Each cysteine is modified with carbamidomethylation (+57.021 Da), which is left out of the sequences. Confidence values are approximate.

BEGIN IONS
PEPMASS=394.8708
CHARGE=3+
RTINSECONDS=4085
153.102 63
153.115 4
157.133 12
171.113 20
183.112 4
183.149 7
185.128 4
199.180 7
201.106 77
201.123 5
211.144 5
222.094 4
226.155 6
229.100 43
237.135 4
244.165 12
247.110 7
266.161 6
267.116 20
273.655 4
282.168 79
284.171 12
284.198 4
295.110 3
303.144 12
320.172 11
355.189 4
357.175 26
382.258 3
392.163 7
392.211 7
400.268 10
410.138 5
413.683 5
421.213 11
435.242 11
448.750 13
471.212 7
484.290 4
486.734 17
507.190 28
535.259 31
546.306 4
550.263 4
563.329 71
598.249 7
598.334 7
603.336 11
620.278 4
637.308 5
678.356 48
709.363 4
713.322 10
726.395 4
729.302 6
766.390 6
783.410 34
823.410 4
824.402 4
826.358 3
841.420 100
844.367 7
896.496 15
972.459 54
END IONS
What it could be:
* IPMYDYRPK, very strong, 99%
Formula: C55H83N13O14S | Error: +0.2 ppm | Explained intensity: 67% | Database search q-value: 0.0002 | Neutral mass: 1181.591 Da | Cleavage: one end was not made by the enzyme | Residues whose order the peaks leave open: P8-K9
Fragment annotation:
y6	841.420
y4²⁺	282.168
int PM-CO	201.106
y4	563.329
y7	972.459
y5	678.356
int PM	229.100
y8²⁺	535.259
int PMYD	507.190
y8³⁺	357.175
int MY-CO	267.116
y7²⁺	486.734
y2	244.165
y6²⁺	421.213
int YR	320.172
y3	400.268
a2	183.149
int PMY	392.163
y2-H2O	226.155
int MYD	410.138
b2	211.144
y4-NH3	546.306
y4-NH3²⁺	273.655
b5	620.278
y6-H2O	823.410
y3-H2O	382.258
int PMYDYR	826.358
int MY	295.110

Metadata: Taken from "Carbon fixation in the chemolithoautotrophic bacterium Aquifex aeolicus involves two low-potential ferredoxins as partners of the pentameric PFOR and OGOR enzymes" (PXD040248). Organism(s): Aquifex aeolicus. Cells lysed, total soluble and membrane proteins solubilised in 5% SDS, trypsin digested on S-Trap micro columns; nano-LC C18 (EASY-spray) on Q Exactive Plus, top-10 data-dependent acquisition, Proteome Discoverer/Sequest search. Recorded for this sample: strain: VF5; material: cells; medium: SME mineral medium with thiosulfate under H2/CO2; time: late exponential phase; extract: total protein extract (5% SDS), S-Trap digestion. The sample was digested using trypsin. Precursor fragmentation: HCD.